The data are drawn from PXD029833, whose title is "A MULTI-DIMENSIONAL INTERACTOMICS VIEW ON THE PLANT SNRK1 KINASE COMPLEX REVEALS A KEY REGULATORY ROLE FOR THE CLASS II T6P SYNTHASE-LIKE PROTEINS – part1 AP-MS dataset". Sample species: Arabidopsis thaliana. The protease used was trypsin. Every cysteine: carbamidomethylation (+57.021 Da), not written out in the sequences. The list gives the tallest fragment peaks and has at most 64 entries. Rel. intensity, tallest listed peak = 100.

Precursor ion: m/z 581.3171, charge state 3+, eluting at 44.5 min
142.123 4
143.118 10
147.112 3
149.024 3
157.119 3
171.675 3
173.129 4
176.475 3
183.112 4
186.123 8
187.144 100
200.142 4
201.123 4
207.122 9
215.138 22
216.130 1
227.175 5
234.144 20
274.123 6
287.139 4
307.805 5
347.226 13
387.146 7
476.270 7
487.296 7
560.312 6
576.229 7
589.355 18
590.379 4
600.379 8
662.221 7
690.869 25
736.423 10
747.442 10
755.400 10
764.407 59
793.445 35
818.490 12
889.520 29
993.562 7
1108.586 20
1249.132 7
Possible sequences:
  TIFSGKDTVGFLEISK	99%
Mods: none; Chemical formula: C80H128N18O25; Calculated monoisotopic mass: 1740.9298 Da; Precursor error: -0.2 ppm; Explained intensity: 69%; Source protein: (thale cress) hypothetical protein (At2g35605, A0A178VYP2); Protein's organism: Arabidopsis thaliana; Residues the ladder does not order: T1-I2, S4-K6, T8-V9
Fragment annotation:
m/z 187.144: a2
m/z 764.407: y14(2+)
m/z 793.445: y7
m/z 690.869: y13(2+)
m/z 215.138: b2
m/z 1108.586: y10
m/z 234.144: y2
m/z 589.355: y5
m/z 347.226: y3
m/z 736.423: y6
m/z 755.400: y14-H2O(2+)
m/z 186.123: GK internal
m/z 476.270: y4
m/z 993.562: y9
m/z 201.123: TV internal
m/z 183.112: TV-H2O internal
m/z 173.129: TV-CO internal
m/z 147.112: y1
m/z 216.130: y2-H2O